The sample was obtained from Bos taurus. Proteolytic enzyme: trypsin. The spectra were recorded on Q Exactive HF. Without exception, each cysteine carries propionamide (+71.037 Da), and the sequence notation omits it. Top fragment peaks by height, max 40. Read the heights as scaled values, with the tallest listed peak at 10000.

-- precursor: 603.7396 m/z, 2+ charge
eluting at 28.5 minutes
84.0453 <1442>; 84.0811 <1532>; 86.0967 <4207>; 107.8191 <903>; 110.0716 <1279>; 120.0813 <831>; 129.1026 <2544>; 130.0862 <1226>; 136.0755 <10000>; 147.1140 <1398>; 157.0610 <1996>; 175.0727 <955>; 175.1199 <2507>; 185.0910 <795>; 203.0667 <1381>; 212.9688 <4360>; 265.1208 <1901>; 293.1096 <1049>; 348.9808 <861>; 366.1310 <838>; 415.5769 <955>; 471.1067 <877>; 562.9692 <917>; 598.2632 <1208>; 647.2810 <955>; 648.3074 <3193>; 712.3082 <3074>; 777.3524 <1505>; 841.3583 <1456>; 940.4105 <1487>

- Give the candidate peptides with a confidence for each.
  SDYENFM[+15.9949]ER - 99%

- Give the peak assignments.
  84.0453	immonium E-H2O
120.0813	immonium F
136.0755	immonium Y
175.0727	a2
175.1199	y1
203.0667	b2
366.1310	b3
598.2632	y4
648.3074	y5-CH4SO
712.3082	y5
777.3524	y6-CH4SO
841.3583	y6

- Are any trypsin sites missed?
  No missed cleavages.

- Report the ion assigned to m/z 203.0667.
  Peak at m/z 203.0667, assigned b2: the first 2 residues (SD), charge 1+.

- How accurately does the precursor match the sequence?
  Theory gives m/z 603.7402; the error is then -1.0 ppm.

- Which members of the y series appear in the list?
  y1, y4, y5 and y6.